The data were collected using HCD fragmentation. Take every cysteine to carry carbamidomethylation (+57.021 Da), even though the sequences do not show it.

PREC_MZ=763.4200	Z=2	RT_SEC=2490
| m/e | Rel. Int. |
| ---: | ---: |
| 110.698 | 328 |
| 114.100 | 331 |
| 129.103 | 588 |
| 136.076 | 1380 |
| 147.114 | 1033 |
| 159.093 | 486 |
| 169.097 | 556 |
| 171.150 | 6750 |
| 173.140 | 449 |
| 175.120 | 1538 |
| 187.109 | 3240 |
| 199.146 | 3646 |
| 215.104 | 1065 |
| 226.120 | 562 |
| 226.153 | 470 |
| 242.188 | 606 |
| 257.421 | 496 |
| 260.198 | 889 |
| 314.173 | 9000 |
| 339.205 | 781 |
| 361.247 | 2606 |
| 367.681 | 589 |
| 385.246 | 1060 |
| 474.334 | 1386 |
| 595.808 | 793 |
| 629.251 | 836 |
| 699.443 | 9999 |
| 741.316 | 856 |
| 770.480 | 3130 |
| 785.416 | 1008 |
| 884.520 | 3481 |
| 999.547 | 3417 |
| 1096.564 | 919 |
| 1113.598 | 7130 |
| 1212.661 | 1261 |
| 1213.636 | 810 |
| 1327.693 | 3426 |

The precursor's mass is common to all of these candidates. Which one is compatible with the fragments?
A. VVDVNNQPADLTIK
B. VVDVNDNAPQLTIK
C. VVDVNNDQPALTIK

B, namely VVDVNDNAPQLTIK. Matching the b and y ions to the spectrum gives 10 for A, 13 for B and 11 for C.

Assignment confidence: 99%
Fragment ions:
  699.443 y6
  314.173 b3
  1113.598 y10
  171.150 a2
  199.146 b2
  884.520 y8
  1327.693 y12
  999.547 y9
  187.109 internal VD-28
  770.480 y7
  361.247 y3
  474.334 y4
  1212.661 y11
  215.104 internal VD
  147.114 y1
  1096.564 y10-17
  260.198 y2
  339.205 internal PQL
  242.188 y2-18
  129.103 y1-18
  226.120 internal PQ
  169.097 internal AP